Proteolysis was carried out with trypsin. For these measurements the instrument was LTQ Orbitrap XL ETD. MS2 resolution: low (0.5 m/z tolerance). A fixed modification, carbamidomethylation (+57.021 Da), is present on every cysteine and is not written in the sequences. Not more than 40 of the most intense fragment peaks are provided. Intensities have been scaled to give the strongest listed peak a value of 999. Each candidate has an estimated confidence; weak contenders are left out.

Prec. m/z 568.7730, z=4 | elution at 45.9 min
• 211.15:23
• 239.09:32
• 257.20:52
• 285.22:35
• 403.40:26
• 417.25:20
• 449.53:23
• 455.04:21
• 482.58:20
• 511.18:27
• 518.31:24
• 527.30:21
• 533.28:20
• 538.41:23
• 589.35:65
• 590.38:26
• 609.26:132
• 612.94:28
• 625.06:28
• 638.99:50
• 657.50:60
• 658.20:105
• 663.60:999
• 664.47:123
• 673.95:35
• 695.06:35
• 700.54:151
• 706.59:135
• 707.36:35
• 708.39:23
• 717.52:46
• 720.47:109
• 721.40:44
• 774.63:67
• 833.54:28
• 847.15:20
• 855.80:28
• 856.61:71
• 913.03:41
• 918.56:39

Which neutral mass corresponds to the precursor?
M = (m/z − 1.00728) × 4 = 2271.063 Da.

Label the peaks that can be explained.
285.22 -> b2; 403.40 -> y3; 518.31 -> y4; 609.26 -> y15 3+; 638.99 -> b10 2+; 663.60 -> y16 3+; 673.95 -> y11 2+; 700.54 -> y17-H2O 3+; 706.59 -> y17 3+; 717.52 -> y12 2+; 720.47 -> y6; 721.40 -> y6 isotope; 774.63 -> y13 2+; 833.54 -> y7; 913.03 -> y15 2+

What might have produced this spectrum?
[Acetyl]-LEYNYNSHNVYIMADKQK
P(correct): 0.85
Close rivals: none found

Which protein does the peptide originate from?
Green fluorescent protein (GFP, P42212, Aequorea victoria), residues 141 to 158.